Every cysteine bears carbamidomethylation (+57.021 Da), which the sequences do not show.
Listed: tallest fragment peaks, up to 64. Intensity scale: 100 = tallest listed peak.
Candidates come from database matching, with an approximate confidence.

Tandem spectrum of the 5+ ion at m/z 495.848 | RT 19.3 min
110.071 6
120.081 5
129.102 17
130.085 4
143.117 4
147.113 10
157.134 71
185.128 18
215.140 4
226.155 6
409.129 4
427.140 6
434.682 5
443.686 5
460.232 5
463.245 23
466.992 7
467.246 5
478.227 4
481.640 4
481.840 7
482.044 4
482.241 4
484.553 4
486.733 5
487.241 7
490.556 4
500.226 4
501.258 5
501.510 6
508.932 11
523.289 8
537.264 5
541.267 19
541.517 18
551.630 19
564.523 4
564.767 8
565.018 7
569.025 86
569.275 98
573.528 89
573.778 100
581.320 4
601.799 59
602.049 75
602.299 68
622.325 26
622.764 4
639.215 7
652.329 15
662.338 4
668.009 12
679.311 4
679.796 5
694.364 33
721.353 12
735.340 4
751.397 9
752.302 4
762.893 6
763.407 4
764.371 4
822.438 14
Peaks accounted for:
  147.113 y1
  523.289 y4
  652.329 y5
  751.397 y6
  822.438 y7
  581.320 y10 2+
  694.364 y12 2+
  463.245 y12 3+
  762.893 y13 2+
  508.932 y13 3+
  551.630 y14 3+
  622.325 y16 3+
  668.009 y17 3+
  721.353 y18 3+
  764.371 y19 3+
  481.640 y20 5+
  185.128 b2
  129.102 y1-H2O
  130.085 y1-NH3
  157.134 a2
  409.129 ECH-H2O internal
  427.140 ECH internal
  110.071 H immonium
  120.081 F immonium
  481.840 y20 5+ 13C
  482.044 y20 5+ 13C2
  482.241 y20 5+ 13C3
Leading candidate: ALECHPDKHPENPKAVETFQK [very high, 99%]
Molecular formula: C108H167N31O34S; Theoretical neutral mass: 2474.2012 Da; Backbone bonds with an ion: 14 of 20; Order taken from the database: P6-D7, P10-E11, N12-K14, T18-Q20

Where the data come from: Sample details: run type: standard. The fragments were produced by HCD. The sample consists of synthetic peptides.